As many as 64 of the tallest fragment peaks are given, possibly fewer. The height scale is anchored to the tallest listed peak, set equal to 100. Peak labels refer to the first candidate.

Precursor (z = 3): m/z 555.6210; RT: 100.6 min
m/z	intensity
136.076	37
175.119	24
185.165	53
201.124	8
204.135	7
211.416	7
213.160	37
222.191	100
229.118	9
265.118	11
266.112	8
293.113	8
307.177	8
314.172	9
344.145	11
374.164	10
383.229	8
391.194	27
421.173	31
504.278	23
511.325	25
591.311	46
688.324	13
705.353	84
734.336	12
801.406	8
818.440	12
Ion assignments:
| m/z | ion |
|---|---|
| 175.119 | y1 |
| 391.194 | y3 |
| 504.278 | y4 |
| 591.311 | y5 |
| 705.353 | y6 |
| 818.440 | y7 |
| 293.113 | b2 |
| 421.173 | b3 |
| 734.336 | b6 |
| 374.164 | y3-NH3 |
| 688.324 | y6-NH3 |
| 801.406 | y7-NH3 |
| 265.118 | a2 |
| 201.124 | internal-SI |
| 314.172 | internal-IAE |
| 136.076 | imm Y |
Best match: YEQIAELLNSISER
Est. probability: 99%
Modifications: none | Formula: C72H117N19O26 | Mass error: -0.3 ppm | Bond coverage: 9 of 13 | Observed mass: 1663.841 Da

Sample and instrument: The sample was sourced from Cajanus cajan. The sample: material: leaf. Peptides were generated by digestion with trypsin. What were the spectra measured on? Q Exactive HF.